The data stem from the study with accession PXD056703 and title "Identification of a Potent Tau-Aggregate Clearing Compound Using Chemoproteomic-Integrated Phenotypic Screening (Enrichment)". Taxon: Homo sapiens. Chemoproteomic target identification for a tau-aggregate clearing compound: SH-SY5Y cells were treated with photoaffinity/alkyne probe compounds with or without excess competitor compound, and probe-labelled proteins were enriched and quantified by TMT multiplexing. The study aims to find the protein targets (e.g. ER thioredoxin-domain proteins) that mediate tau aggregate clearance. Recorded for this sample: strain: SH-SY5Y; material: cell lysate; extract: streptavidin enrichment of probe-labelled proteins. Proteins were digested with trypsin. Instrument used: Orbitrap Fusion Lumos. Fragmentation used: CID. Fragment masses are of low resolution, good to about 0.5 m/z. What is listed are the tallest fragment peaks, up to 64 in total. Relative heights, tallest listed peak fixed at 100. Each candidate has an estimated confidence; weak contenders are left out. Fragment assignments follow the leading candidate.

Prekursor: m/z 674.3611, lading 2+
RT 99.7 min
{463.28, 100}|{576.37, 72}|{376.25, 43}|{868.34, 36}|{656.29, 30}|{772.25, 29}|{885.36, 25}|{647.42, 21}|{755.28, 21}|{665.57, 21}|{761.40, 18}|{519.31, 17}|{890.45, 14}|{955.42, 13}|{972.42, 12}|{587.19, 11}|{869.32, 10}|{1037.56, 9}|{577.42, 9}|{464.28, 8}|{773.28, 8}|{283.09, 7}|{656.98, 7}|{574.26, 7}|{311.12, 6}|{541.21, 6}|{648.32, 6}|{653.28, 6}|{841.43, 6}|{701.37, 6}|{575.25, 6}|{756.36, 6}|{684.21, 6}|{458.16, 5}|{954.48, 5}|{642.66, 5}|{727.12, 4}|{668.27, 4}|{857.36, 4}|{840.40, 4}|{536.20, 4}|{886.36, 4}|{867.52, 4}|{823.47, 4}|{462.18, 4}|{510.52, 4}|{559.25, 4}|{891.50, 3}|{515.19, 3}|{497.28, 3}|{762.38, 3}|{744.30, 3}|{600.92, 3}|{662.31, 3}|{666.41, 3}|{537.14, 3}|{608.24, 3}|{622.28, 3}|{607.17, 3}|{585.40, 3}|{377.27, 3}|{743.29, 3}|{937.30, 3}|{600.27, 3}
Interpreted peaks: 283.09 a2+, 311.12 b2+, 376.25 y1+, 377.27 y1+ isotope, 458.16 b3+, 463.28 y2+, 464.28 y2+ isotope, 519.31 y7++, 576.37 y3+, 577.42 y3+ isotope, 587.19 b4+, 647.42 y4+, 648.32 y4+ isotope, 665.57 prec-H2O++, 684.21 b5-NH3+, 701.37 b5+, 755.28 b6-NH3+, 756.36 b6-NH3+ isotope, 761.40 y5+, 762.38 y5+ isotope, 772.25 b6+, 773.28 b6+ isotope, 857.36 a7+, 868.34 b7-NH3+, 869.32 b7-NH3+ isotope, 885.36 b7+, 886.36 b7+ isotope, 890.45 y6+, 891.50 y6+ isotope, 954.48 b8-H2O+, 955.42 b8-NH3+, 972.42 b8+, 1037.56 y7+
Match: FYFENALSK[+229.1629], almost certain, 99%
Elemental formula: C62[13C]4H95N12[15N]O17 | Precursor mass error: +0.2 ppm | Backbone bonds with an ion: 7 of 8 | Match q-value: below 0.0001 | From protein: Calcium/calmodulin-dependent protein kinase type II subunit delta (CAMK2D, Q13557) | Location: 397-405 | Species: Homo sapiens | Neutral mass: 1346.708 Da | Order taken from the database: F1-Y2